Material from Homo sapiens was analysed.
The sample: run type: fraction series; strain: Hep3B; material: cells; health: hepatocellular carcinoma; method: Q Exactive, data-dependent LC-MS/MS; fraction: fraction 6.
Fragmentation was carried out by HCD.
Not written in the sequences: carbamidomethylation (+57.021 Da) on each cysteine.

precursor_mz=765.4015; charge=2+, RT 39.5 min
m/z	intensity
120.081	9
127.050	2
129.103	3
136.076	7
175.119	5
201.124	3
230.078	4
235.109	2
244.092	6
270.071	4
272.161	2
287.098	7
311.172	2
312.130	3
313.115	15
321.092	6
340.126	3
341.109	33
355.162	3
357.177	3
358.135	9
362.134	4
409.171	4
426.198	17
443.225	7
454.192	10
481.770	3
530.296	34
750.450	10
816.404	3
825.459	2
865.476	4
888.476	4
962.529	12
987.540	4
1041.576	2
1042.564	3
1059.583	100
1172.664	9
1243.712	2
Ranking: {"NN[+0.9840]GALPPDLSYIVR": 0.98}
Mass error: -0.1 ppm
Intensity explained: 74%
Cleavages seen: 8 of 13
Protein match: Cytochrome c1, heme protein, mitochondrial (CYC1, P08574)
Location: 189-202
Protein's organism: Homo sapiens
Precursor neutral mass: 1528.788 Da
Residues the ladder does not order: N1-N2, L9-V13
Labelled peaks: 175.119 -> y1 | 750.450 -> y6 | 865.476 -> y7 | 962.529 -> y8 | 481.770 -> y8²⁺ | 1059.583 -> y9 | 530.296 -> y9²⁺ | 1172.664 -> y10 | 1243.712 -> y11 | 230.078 -> b2 | 287.098 -> b3 | 358.135 -> b4 | 1041.576 -> y9-H2O | 1042.564 -> y9-NH3 | 270.071 -> b3-NH3 | 340.126 -> b4-H2O | 341.109 -> b4-NH3 | 454.192 -> b5-NH3 | 201.124 -> internal LS | 244.092 -> internal N[+0.9840]GA | 357.177 -> internal N[+0.9840]GAL | 136.076 -> immonium Y